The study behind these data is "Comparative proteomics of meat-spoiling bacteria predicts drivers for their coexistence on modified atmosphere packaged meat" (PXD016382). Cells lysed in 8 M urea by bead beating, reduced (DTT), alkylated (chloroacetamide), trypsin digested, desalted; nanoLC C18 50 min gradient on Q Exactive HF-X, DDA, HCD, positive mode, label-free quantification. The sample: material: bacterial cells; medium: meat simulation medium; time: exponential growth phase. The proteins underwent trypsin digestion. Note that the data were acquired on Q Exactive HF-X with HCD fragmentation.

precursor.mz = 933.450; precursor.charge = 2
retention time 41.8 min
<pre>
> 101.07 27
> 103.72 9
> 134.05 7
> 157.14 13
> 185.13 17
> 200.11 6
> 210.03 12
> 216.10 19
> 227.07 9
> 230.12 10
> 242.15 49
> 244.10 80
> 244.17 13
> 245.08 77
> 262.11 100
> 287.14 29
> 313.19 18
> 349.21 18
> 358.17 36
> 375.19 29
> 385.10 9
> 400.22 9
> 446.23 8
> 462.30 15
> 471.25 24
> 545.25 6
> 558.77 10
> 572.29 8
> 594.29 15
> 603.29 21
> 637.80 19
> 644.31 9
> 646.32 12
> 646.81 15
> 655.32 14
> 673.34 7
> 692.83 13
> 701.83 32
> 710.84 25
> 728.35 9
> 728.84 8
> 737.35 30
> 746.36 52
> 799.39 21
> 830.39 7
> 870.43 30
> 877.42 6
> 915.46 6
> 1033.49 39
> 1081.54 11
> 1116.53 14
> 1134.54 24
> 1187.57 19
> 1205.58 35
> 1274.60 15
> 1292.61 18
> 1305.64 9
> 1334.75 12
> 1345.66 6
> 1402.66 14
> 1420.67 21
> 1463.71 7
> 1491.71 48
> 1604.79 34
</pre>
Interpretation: AGTMTTVHAYTASQALQD (prob. 99%)
Elemental formula: C78H124N22O29S; Backbone bonds with an ion: 11 of 17; Observed mass: 1864.885 Da; Order taken from the database: A1-T3, M4-H8
Ion assignments: {"134.05": "y1 +D", "262.11": "y2 +Q", "375.19": "y3 +L", "446.23": "y4 +A", "230.12": "b3 +AGT", "799.39": "b8", "870.43": "b9 +A", "1033.49": "b10 +Y", "1134.54": "b11 +T", "1205.58": "b12 +A", "603.29": "b12++", "1292.61": "b13 +S", "646.81": "b13++", "1420.67": "b14 +Q", "710.84": "b14++", "1491.71": "b15 +A", "746.36": "b15++", "1604.79": "b16 +L", "244.10": "y2-H2O", "245.08": "y2-NH3", "358.17": "y3-NH3", "545.25": "b6-H2O", "644.31": "b7-H2O", "1116.53": "b11-H2O", "558.77": "b11-H2O++", "1187.57": "b12-H2O", "594.29": "b12-H2O++", "1274.60": "b13-H2O", "637.80": "b13-H2O++", "1402.66": "b14-H2O", "701.83": "b14-H2O++", "737.35": "b15-H2O++", "101.07": "a2", "1463.71": "a15", "157.14": "int. AL-CO", "185.13": "int. AL", "200.11": "int. QA", "216.10": "int. SQ", "242.15": "int. LQ", "287.14": "int. ASQ", "313.19": "int. QAL", "400.22": "int. SQAL"}